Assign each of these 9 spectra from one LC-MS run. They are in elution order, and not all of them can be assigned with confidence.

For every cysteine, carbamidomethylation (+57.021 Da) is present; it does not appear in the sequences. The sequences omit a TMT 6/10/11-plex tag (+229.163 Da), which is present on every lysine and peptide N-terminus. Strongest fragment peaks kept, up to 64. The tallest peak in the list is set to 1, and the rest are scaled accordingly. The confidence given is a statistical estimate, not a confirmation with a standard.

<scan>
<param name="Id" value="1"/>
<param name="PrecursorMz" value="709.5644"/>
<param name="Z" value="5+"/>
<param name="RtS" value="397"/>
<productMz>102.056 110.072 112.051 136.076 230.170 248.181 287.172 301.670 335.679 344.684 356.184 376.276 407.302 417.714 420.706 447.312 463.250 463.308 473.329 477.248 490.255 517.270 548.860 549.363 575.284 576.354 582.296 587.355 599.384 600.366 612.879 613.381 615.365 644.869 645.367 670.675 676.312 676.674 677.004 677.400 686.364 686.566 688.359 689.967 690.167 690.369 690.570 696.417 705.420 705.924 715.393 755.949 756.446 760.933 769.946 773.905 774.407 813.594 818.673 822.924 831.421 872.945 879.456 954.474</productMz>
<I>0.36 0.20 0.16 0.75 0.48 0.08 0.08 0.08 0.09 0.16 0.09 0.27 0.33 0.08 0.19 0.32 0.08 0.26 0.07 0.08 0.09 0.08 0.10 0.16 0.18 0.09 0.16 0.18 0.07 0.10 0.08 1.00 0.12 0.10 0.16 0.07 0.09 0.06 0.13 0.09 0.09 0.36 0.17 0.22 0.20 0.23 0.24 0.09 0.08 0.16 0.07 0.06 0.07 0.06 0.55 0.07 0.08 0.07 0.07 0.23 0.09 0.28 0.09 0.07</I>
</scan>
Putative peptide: LLKPGEEPSEYT[Phospho]DEEDTKDHSK
Confidence: likely, 65%
Competing matches: LLKPGEEPSEY[Phospho]TDEEDTKDHSK (unlikely, 30%)
Marked peaks (first sequence): [(376.28, "y1 +K"), (463.31, "y2 +S"), (600.37, "y3 +H"), (715.39, "y4 +D"), (587.36, "y6++ +TK"), (644.87, "y7++ +D"), (773.91, "y9++ +EE"), (831.42, "y10++ +D"), (813.59, "b3 +LLK"), (407.30, "b3++"), (548.86, "b6++ +PGE"), (613.38, "b7++ +E"), (705.42, "b9++ +PS"), (769.95, "b10++ +E"), (872.95, "y11-H3PO4++"), (954.47, "y12-H3PO4++"), (447.31, "b4-NH3++"), (696.42, "b9-H2O++"), (760.93, "b10-H2O++"), (689.97, "prec-H3PO4^5"), (102.06, "immonium E"), (110.07, "immonium H"), (136.08, "immonium Y"), (230.17, "tag ion"), (690.17, "prec-H3PO4^5 isotope"), (690.37, "prec-H3PO4^5 2nd isotope"), (690.57, "prec-H3PO4^5 3rd isotope"), (774.41, "y9++ isotope")]

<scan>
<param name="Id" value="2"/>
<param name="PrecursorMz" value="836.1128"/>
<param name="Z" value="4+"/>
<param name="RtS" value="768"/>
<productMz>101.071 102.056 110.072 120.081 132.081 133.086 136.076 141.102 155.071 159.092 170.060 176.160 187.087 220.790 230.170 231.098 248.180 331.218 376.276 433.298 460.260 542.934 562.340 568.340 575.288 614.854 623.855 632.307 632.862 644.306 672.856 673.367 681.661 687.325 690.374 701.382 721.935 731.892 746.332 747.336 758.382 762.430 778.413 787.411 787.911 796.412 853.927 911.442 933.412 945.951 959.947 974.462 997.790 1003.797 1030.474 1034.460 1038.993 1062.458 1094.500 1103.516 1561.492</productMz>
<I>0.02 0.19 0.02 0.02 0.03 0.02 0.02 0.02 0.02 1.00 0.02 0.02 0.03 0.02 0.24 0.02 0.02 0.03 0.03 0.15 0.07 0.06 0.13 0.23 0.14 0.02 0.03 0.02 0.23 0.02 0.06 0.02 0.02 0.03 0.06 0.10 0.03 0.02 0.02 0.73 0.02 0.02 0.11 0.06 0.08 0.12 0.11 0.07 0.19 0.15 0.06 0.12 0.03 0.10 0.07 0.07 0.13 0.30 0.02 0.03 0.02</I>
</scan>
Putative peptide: unknown

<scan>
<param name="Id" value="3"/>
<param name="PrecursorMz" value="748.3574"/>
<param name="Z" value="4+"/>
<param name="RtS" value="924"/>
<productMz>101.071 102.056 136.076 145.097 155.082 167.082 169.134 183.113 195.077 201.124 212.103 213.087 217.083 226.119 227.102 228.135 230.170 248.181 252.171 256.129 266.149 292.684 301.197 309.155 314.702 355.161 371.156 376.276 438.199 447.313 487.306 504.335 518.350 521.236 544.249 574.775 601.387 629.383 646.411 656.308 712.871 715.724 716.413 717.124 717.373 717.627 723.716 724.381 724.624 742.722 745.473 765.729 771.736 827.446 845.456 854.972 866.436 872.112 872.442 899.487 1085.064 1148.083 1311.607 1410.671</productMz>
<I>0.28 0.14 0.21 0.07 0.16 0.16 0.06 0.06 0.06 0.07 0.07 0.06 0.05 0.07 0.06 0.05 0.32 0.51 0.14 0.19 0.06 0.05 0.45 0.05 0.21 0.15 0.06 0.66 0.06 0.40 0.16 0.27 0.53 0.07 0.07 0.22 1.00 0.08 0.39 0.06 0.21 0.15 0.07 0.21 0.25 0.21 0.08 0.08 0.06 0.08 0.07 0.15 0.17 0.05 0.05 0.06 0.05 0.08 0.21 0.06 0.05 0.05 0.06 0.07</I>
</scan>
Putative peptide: none found

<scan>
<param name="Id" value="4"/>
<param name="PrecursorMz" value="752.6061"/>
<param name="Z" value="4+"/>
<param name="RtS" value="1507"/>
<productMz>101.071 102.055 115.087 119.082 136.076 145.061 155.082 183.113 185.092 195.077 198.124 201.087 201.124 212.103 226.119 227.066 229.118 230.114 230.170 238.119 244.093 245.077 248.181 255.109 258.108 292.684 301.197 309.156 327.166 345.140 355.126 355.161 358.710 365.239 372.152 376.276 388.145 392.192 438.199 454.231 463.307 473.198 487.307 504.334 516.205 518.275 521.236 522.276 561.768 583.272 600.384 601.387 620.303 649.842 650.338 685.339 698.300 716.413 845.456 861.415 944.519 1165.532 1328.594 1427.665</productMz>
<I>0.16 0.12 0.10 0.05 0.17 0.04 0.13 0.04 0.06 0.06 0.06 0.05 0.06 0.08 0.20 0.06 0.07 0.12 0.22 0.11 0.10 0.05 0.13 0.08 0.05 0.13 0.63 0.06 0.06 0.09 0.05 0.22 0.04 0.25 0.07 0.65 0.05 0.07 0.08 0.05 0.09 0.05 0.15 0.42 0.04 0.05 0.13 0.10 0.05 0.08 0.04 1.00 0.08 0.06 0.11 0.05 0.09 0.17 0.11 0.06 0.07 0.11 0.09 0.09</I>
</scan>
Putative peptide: SNSLT[Phospho]WYS[Phospho]EDSYVRSLEPGAK
Confidence: unlikely, 10%
Competing matches: SNSLT[Phospho]WY[Phospho]SEDSYVRSLEPGAK (unlikely, 10%); SNSLT[Phospho]WYSEDS[Phospho]YVRSLEPGAK (unlikely, 5%); SNSLT[Phospho]WYSEDSY[Phospho]VRSLEPGAK (unlikely, 5%)
Marked peaks (first sequence): [(376.28, "y1 +K"), (504.33, "y3 +GA"), (601.39, "y4 +P"), (301.20, "y4++"), (518.28, "b3 +SNS"), (487.31, "y3-NH3"), (292.68, "y4-NH3++"), (226.12, "internal PGA"), (355.16, "internal EPGA"), (102.06, "immonium E"), (136.08, "immonium Y"), (230.17, "tag ion")]

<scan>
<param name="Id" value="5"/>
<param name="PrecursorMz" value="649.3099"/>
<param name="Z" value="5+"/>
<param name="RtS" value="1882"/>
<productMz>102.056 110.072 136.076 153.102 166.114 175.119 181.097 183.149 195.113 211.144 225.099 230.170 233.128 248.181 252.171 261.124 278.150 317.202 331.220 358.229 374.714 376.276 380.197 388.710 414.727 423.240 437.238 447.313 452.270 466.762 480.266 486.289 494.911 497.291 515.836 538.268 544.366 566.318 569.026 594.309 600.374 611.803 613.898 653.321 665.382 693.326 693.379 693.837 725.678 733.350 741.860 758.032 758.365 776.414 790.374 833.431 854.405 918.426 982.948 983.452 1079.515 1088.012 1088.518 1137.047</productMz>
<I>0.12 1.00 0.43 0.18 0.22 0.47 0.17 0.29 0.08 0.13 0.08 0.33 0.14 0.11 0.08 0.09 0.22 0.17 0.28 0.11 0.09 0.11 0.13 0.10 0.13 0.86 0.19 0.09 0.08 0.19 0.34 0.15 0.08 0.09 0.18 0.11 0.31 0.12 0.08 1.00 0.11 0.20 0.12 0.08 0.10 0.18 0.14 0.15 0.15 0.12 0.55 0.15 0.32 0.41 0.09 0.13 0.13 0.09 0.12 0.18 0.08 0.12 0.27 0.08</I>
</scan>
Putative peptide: SYNVT[Phospho]PPPIEESHPYFHEIYSDRR
Confidence: confident, 99%
Competing matches: -
Calculated monoisotopic mass: 3241.5073 Da
Marked peaks: [(175.12, "y1 +R"), (331.22, "y2 +R"), (166.11, "y2++"), (538.27, "y8++"), (611.80, "y9++ +F"), (741.86, "y11++ +PY"), (494.91, "y11+++"), (918.43, "y14++ +ESH"), (982.95, "y15++ +E"), (1088.01, "y17++ +PI"), (725.68, "y17+++"), (758.03, "y18+++ +P"), (317.20, "b1 +S"), (480.27, "b2 +Y"), (594.31, "b3 +N"), (693.38, "b4 +V"), (733.35, "y11-NH3++"), (776.41, "b5-H3PO4"), (452.27, "a2"), (566.32, "a3"), (665.38, "a4"), (183.15, "internal PI-CO"), (195.11, "internal PP"), (211.14, "internal PI"), (225.10, "internal SH"), (233.13, "internal PY-CO"), (261.12, "internal PY"), (437.24, "internal PPIE"), (102.06, "immonium E"), (110.07, "immonium H"), (136.08, "immonium Y"), (230.17, "tag ion"), (758.37, "y18+++ isotope"), (983.45, "y15++ isotope"), (1088.52, "y17++ isotope")]

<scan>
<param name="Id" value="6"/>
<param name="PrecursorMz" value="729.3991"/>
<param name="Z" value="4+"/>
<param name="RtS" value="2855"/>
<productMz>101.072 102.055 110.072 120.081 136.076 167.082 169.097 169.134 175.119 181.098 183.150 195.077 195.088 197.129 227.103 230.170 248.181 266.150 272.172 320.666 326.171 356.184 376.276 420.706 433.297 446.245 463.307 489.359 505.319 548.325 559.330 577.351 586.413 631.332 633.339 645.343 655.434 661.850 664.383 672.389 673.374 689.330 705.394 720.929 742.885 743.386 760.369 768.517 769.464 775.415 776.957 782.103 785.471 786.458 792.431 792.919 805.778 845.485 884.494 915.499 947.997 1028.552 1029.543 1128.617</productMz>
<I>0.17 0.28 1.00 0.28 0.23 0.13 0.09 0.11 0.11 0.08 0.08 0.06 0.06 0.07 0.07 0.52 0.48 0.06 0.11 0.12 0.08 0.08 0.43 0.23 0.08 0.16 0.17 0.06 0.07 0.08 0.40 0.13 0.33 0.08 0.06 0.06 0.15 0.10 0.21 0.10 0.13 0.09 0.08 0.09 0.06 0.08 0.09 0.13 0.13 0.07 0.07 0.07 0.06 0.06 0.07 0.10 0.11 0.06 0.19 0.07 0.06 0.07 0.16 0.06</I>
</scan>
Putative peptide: NLSQIENVHGYVLQSHIS[Phospho]PLK
Confidence: confident, 99%
Competing matches: -
Calculated monoisotopic mass: 2913.5519 Da
Marked peaks: [(376.28, "y1 +K"), (489.36, "y2 +L"), (586.41, "y3 +P"), (672.39, "b4"), (785.47, "b5 +I"), (1028.55, "b7 +EN"), (742.89, "b11++"), (792.43, "b12++ +V"), (655.43, "y4-H3PO4"), (768.52, "y5-H3PO4"), (776.96, "y12-H3PO4++"), (845.49, "y13-H3PO4++"), (948.00, "b15-NH3++"), (101.07, "immonium Q"), (102.06, "immonium E"), (110.07, "immonium H"), (136.08, "immonium Y"), (230.17, "tag ion"), (743.39, "b11++ isotope")]

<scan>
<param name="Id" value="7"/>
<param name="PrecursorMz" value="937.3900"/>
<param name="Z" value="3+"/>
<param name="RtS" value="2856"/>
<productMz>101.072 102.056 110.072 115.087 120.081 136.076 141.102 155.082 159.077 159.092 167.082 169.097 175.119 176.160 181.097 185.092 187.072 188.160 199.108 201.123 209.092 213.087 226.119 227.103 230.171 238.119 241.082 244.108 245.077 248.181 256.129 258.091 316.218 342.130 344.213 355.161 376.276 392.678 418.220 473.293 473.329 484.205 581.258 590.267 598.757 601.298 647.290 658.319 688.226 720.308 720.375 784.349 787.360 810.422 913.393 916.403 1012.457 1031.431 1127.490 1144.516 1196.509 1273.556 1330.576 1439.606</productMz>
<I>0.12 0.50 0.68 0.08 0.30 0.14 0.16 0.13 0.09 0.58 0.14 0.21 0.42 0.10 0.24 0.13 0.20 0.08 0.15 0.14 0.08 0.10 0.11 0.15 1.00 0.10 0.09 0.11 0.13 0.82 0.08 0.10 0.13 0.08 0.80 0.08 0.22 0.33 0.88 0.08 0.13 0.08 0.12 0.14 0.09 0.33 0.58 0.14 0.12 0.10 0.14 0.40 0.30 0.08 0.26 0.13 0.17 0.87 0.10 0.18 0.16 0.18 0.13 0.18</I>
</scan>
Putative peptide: NPCGEEDLEGWS[Phospho]DVEHGGDGWR
Confidence: confident, 99%
Competing matches: -
Calculated monoisotopic mass: 2809.1278 Da
Marked peaks: [(175.12, "y1 +R"), (418.22, "y3 +GW"), (590.27, "y5 +GD"), (647.29, "y6 +G"), (784.35, "y7 +H"), (392.68, "y7++"), (913.39, "y8 +E"), (1012.46, "y9 +V"), (1127.49, "y10 +D"), (344.21, "b1 +N"), (601.30, "b3 +PC"), (658.32, "b4 +G"), (787.36, "b5 +E"), (916.40, "b6 +E"), (1031.43, "b7 +D"), (1144.52, "b8 +L"), (1273.56, "b9 +E"), (1330.58, "b10 +G"), (1196.51, "y11-H3PO4"), (598.76, "y11-H3PO4++"), (1439.61, "y13-H3PO4"), (720.31, "y13-H3PO4++"), (316.22, "a1"), (159.08, "internal GE-CO"), (187.07, "internal GE"), (244.11, "internal GW"), (245.08, "internal ED"), (258.09, "internal PC"), (688.23, "internal PCGEED"), (102.06, "immonium E"), (110.07, "immonium H"), (159.09, "immonium W"), (230.17, "tag ion")]

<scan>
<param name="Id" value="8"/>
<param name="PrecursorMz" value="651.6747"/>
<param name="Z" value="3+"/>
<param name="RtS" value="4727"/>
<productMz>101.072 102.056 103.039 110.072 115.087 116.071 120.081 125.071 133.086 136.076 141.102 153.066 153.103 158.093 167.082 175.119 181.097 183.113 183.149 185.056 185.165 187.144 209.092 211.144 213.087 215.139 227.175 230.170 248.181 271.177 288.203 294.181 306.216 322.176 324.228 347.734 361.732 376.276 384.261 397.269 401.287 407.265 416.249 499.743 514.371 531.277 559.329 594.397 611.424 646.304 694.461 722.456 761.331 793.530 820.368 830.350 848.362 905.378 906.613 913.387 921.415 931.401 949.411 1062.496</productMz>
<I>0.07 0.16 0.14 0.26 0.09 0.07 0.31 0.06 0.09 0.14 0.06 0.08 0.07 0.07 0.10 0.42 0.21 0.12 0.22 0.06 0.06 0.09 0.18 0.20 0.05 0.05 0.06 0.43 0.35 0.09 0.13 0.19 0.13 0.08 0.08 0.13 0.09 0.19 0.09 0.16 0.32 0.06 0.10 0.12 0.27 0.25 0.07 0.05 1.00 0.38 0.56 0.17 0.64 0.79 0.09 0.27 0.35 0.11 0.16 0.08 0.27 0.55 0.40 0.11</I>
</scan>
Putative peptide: WDDDSTIVT[Phospho]PIILR
Confidence: confident, 99%
Competing matches: -
Calculated monoisotopic mass: 1951.9859 Da
Marked peaks: [(175.12, "y1 +R"), (288.20, "y2 +L"), (401.29, "y3 +I"), (514.37, "y4 +I"), (611.42, "y5 +P"), (306.22, "y5++"), (416.25, "b1 +W"), (531.28, "b2 +D"), (646.30, "b3 +D"), (761.33, "b4 +D"), (848.36, "b5 +S"), (949.41, "b6 +T"), (1062.50, "b7 +I"), (158.09, "y1-NH3"), (271.18, "y2-NH3"), (384.26, "y3-NH3"), (594.40, "y5-NH3"), (694.46, "y6-H3PO4"), (347.73, "y6-H3PO4++"), (793.53, "y7-H3PO4"), (397.27, "y7-H3PO4++"), (906.61, "y8-H3PO4"), (830.35, "b5-H2O"), (931.40, "b6-H2O"), (820.37, "a5"), (921.42, "a6"), (183.15, "internal PI-CO"), (187.14, "internal TI-CO"), (211.14, "internal PI"), (215.14, "internal TI"), (227.18, "internal II"), (324.23, "internal PII"), (230.17, "tag ion")]

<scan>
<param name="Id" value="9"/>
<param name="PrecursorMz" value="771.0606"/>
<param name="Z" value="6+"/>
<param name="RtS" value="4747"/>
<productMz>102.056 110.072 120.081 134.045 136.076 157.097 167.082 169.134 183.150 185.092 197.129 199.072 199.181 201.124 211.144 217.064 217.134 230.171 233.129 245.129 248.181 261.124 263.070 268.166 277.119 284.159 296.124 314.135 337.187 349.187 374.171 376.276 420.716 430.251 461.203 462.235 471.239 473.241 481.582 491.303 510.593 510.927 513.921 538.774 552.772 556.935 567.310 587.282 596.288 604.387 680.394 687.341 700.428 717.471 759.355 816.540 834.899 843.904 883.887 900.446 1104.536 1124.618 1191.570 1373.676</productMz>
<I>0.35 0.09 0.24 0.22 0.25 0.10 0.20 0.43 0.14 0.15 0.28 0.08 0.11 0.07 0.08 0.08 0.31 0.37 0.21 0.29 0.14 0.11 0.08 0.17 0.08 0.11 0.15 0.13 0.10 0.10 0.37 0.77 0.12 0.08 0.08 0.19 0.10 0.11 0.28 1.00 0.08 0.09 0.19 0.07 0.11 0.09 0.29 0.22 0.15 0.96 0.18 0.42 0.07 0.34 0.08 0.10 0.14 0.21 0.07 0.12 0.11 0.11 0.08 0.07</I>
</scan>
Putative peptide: AEHICTYSLS[Phospho]PSELPVASVEKDS[Phospho]PESPFEVIIDK
Confidence: possible, 40%
Competing matches: AEHICTYSLS[Phospho]PSELPVASVEKDSPES[Phospho]PFEVIIDK (unlikely, 35%); AEHICTYSLS[Phospho]PSELPVAS[Phospho]VEKDSPESPFEVIIDK (unlikely, 10%)
Marked peaks (first sequence): [(376.28, "y1 +K"), (491.30, "y2 +D"), (604.39, "y3 +I"), (717.47, "y4 +I"), (816.54, "y5 +V"), (430.25, "b2 +AE"), (567.31, "b3 +H"), (284.16, "b3++"), (680.39, "b4 +I"), (420.72, "b5++ +C"), (471.24, "b6++ +T"), (1104.54, "b7 +Y"), (552.77, "b7++"), (1191.57, "b8 +S"), (596.29, "b8++"), (462.24, "b6-H2O++"), (587.28, "b8-H2O++"), (1373.68, "b10-H3PO4"), (687.34, "b10-H3PO4++"), (843.90, "b13-H3PO4++"), (883.89, "b13-H2O++"), (900.45, "b14-H3PO4++"), (157.10, "internal PS-CO"), (167.08, "internal PS-H2O"), (169.13, "internal PV-CO"), (183.15, "internal LP-CO"), (185.09, "internal PS"), (197.13, "internal PV"), (201.12, "internal SL"), (211.14, "internal LP"), (217.13, "internal PF-CO"), (245.13, "internal PF"), (268.17, "internal PVA"), (277.12, "internal FE"), (296.12, "internal PSE-H2O"), (314.14, "internal PSE"), (374.17, "internal PFE"), (461.20, "internal ESPF"), (473.24, "internal PFEV"), (102.06, "immonium E"), (110.07, "immonium H"), (120.08, "immonium F"), (136.08, "immonium Y"), (230.17, "tag ion")]

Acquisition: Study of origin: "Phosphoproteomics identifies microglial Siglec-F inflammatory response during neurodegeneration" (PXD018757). The sample was taken from Mus musculus. Experimental condition: method: TMT labelled, phosphopeptide enrichment, LC-MS/MS. Cleaved with trypsin. Method used for fragmentation: HCD.